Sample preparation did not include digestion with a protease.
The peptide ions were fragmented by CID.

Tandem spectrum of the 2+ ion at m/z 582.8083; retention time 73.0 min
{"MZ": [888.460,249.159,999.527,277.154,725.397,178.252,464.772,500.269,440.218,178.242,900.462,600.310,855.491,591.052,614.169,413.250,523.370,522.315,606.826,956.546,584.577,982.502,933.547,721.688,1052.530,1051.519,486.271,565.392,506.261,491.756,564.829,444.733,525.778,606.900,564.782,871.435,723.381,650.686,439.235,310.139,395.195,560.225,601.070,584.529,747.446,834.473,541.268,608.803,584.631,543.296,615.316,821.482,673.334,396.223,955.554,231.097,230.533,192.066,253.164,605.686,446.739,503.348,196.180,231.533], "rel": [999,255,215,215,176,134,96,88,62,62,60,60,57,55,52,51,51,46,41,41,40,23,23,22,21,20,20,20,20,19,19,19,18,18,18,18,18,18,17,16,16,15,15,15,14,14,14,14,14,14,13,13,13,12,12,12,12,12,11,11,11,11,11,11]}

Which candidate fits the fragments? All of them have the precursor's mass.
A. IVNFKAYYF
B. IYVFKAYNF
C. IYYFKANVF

C, that is, IYYFKANVF. Counting the matched b and y ions gives 3 for A, 7 for B and 9 for C.

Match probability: 99%
Fragment annotation: a2 249.159 | b2 277.154 | int. KANV 413.250 | int. YFK 439.235 | b3 440.218 | y7++ 444.733 | b8-NH3++ 491.756 | b8++ 500.269 | y6 725.397 | y7-NH3 871.435 | y7 888.460 | b7 900.462 | b8-NH3 982.502 | b8 999.527 | y8 1051.519 | y8 iso1 1052.530